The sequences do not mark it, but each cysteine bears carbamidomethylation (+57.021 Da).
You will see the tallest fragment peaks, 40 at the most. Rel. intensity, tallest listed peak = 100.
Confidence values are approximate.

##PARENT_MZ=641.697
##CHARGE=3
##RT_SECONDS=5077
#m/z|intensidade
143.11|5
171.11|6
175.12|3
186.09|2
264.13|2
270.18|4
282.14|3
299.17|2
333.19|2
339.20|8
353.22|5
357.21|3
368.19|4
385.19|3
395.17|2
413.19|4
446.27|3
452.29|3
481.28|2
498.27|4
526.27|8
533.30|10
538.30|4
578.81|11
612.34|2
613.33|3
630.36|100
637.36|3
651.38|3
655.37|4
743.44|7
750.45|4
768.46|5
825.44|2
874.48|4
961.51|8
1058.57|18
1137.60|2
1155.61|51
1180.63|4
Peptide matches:
1. GIVSIGGALPPSMIPSISAR (prob. 99%)
Modified residues: none
Elemental formula: C85H147N23O25S
Monoisotopic mass: 1922.0659 Da
Matched intensity: 86%
Cleavages seen: 14 of 19
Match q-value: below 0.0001
Source protein: Phospholipase/carboxylesterase/thioesterase domain-containing protein (SMACR_08347, A0A8S8ZPJ5)
Organism: Sordaria macrospora
Labelled peaks:
175.12 y1
333.19 y3
446.27 y4
533.30 y5
630.36 y6
743.44 y7
874.48 y8
961.51 y9
1058.57 y10
1155.61 y11
171.11 b2
270.18 b3
357.21 b4
655.37 b8
768.46 b9
1180.63 b13
612.34 y6-H2O
613.33 y6-NH3
1137.60 y11-H2O
339.20 b4-H2O
452.29 b5-H2O
637.36 b8-H2O
750.45 b9-H2O
186.09 int. GGA
264.13 int. PPS-H2O
282.14 int. PPS
299.17 int. IGGA
413.19 int. PPSM
526.27 int. PPSMI

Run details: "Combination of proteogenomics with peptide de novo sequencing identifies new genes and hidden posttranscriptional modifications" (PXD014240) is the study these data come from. The biological source of the sample is Sordaria macrospora. The sample: strain: R19027 (wild type); genotype: wild type; genome: PRJNA391581; material: mycelium; time: 7 days; medium: BMM liquid medium; method: trypsin digestion, pH 8. Proteins were proteolysed with trypsin.